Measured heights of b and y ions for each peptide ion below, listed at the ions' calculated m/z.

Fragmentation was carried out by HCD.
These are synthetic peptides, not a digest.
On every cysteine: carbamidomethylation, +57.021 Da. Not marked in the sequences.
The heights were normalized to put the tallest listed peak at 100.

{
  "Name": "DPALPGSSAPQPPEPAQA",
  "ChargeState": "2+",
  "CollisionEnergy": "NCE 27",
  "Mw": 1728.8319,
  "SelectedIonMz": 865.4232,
  "moz": [218.114, 284.124, 386.203, 397.208, 709.352, 796.384, 934.463, 1021.495, 1333.638, 1344.643],
  "y": [9, 22, 34, 24, 100, 15, 8, 26, 19, 13],
  "annotation": ["y2", "b3", "y4", "b4", "y7", "b9", "y9", "b11", "y14", "b14"]
}

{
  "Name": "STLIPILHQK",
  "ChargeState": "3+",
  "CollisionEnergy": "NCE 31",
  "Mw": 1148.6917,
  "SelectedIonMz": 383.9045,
  "moz": [147.113, 189.087, 206.619, 263.161, 275.171, 302.171, 319.703, 368.229, 412.230, 415.255, 424.771, 502.300, 512.308, 525.314, 638.398, 735.451, 848.535],
  "y": [7, 24, 2, 2, 19, 5, 2, 100, 44, 2, 4, 1, 2, 64, 30, 79, 2],
  "annotation": ["y1", "b2", "y3^2", "y4^2", "y2", "b3", "y5^2", "y6^2", "y3", "b4", "y7^2", "b9^2", "b5", "y4", "y5", "y6", "y7"]
}

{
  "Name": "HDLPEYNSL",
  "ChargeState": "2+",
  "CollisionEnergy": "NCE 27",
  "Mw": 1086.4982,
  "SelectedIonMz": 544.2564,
  "moz": [110.071, 132.102, 219.134, 232.119, 253.093, 296.640, 333.177, 366.177, 378.172, 435.193, 463.230, 478.709, 592.273, 722.336, 755.336, 869.379, 956.411],
  "y": [11, 21, 58, 2, 21, 2, 5, 50, 4, 4, 4, 34, 100, 4, 70, 62, 21],
  "annotation": ["Imm-H", "y1", "y2", "b4^2", "b2", "b5^2", "y3", "b3", "b6^2", "b7^2", "b4", "b8^2", "b5", "y6", "b6", "b7", "b8"]
}

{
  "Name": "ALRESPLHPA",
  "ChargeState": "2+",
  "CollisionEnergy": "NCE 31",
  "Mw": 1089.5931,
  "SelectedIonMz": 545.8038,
  "moz": [187.108, 324.167, 327.682, 452.754, 510.285, 557.304, 767.441, 904.500],
  "y": [100, 3, 4, 22, 3, 4, 77, 87],
  "annotation": ["y2", "y3", "b6^2", "b8^2", "y9^2", "b5", "b7", "b8"]
}